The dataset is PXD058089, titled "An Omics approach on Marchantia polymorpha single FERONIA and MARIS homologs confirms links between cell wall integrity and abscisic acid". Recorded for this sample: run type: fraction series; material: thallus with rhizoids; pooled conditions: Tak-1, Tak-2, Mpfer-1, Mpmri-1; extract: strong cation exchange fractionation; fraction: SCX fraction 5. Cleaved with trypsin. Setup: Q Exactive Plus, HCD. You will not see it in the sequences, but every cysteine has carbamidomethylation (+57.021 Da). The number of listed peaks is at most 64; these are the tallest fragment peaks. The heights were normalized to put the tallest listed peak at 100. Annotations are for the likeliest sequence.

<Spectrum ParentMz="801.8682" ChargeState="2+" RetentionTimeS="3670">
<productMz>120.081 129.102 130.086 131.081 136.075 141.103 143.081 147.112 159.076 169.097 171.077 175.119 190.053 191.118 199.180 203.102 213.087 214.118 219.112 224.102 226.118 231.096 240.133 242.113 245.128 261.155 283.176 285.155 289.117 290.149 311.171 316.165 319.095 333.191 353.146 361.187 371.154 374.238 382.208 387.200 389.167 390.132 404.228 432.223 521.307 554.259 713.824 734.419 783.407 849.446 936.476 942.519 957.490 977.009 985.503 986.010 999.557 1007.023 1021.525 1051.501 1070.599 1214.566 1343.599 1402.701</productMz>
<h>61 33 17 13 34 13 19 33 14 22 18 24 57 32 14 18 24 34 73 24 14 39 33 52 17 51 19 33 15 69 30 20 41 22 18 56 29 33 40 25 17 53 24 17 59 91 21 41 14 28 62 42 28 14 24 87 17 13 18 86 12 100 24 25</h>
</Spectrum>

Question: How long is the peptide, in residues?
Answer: A total of 15 residues.

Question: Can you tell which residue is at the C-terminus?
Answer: Lysine, symbol K.

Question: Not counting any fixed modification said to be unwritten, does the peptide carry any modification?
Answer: No.

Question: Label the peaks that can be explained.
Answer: y1 +K = 147.112 | y2 +N = 261.155 | y3 +L = 374.238 | y4 +F = 521.307 | y7 +GGV = 734.419 | y8 +D = 849.446 | y9 +S = 936.476 | y10 +D = 1051.501 | y11 +Y = 1214.566 | y12 +E = 1343.599 | b2 +AS = 159.076 | b4 +TE = 389.167 | y1-H2O = 129.102 | y1-NH3 = 130.086 | y13-H2O++ = 713.824 | b3-H2O = 242.113 | b4-H2O = 371.154 | a2 = 131.081 | internal GGV = 214.118 | internal GGVF = 361.187 | F immonium = 120.081 | Y immonium = 136.075

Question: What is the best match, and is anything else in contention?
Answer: ASTEYDSDGGVFLNK
Probability: 99%